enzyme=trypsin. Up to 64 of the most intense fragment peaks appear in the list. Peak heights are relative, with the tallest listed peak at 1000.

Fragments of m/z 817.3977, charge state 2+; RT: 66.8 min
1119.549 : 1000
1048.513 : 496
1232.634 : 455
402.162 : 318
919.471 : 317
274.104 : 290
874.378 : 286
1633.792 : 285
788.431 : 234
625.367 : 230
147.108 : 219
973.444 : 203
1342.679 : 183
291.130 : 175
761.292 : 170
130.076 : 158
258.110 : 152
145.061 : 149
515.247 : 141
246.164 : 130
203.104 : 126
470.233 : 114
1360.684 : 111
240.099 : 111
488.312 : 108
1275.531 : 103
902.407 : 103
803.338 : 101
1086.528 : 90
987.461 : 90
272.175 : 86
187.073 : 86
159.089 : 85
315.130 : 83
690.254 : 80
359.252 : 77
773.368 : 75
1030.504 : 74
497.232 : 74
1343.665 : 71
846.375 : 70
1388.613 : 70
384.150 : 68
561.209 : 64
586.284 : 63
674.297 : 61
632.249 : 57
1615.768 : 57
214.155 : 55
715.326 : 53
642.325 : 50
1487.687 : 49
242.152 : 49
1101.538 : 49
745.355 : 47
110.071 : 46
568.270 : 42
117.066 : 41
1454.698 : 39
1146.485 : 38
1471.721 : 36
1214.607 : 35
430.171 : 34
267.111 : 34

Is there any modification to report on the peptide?
No reportable modification.

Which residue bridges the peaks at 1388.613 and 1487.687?
For a gap of 99.074, the match is valine (V), with residue mass 99.068.

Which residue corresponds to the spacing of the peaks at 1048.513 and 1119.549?
The match is alanine (A): gap 71.036, residue mass 71.037.

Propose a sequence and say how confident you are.
SGEQLAEMYHELVK (confidence 0.99)

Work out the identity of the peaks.
110.071 = imm. H, 117.066 = a(2), 145.061 = b(2), 187.073 = GE internal, 214.155 = QL-CO internal, 240.099 = EQ-H2O internal, 242.152 = QL internal, 258.110 = EQ internal, 267.111 = HE internal, 274.104 = b(3), 315.130 = GEQ internal, 384.150 = b(4)-H2O, 402.162 = b(4), 430.171 = YHE internal, 488.312 = y(4), 497.232 = b(5)-H2O, 515.247 = b(5), 561.209 = EMYH internal, 568.270 = b(6)-H2O, 586.284 = b(6), 625.367 = y(5), 715.326 = b(7), 788.431 = y(6), 919.471 = y(7), 1030.504 = y(8)-H2O, 1048.513 = y(8), 1101.538 = y(9)-H2O, 1119.549 = y(9), 1146.485 = b(10), 1232.634 = y(10), 1275.531 = b(11), 1342.679 = y(11)-H2O, 1343.665 = y(11)-NH3, 1360.684 = y(11), 1388.613 = b(12), 1471.721 = y(12)-H2O, 1487.687 = b(13), 1633.792 = prec